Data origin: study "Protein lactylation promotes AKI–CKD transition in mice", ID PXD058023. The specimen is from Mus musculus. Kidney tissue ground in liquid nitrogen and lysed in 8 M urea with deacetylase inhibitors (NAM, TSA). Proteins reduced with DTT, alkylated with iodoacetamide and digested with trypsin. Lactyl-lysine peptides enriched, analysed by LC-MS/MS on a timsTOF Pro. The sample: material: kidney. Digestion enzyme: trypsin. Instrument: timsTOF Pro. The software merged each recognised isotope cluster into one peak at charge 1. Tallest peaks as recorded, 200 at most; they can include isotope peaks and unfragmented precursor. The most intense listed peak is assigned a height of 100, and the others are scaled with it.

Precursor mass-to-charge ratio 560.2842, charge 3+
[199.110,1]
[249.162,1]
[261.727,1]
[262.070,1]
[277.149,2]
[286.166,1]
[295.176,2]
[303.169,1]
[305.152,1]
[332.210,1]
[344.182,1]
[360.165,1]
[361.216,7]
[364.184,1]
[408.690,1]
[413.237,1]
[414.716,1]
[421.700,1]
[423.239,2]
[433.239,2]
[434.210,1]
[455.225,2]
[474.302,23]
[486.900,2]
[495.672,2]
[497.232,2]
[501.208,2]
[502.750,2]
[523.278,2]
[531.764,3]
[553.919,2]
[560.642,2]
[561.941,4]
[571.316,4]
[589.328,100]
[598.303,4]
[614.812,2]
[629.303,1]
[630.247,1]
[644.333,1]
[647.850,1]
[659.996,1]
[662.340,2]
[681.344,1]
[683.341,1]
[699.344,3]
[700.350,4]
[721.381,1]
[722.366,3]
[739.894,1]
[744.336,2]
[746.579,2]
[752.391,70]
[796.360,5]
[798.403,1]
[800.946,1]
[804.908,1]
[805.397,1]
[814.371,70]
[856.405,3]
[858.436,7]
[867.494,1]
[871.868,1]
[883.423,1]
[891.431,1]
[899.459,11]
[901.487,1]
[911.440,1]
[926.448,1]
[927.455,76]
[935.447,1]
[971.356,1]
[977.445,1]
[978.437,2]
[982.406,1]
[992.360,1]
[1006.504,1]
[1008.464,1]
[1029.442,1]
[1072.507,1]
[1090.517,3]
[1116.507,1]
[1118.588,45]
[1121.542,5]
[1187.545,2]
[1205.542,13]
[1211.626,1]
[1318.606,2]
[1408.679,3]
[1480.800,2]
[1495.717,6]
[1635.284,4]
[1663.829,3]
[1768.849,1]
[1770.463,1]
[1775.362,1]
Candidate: ALEHFTDLYDIK(+58.01)R
How sure: 0.75
Precursor neutral mass: 1677.831 Da
Peak labels:
y4-18^2 286.166
y2 361.216
y6^2 433.239
b8-18^2 455.225
y3 474.302
internal HFTD 501.208
y4-18 571.316
y4 589.328
y9^2 614.812
y10^2 683.341
b6 699.344
y5 752.391
b7-18 796.360
b7 814.371
a8 899.459
b8 927.455
b9-18 1072.507
b9 1090.517
b10 1205.542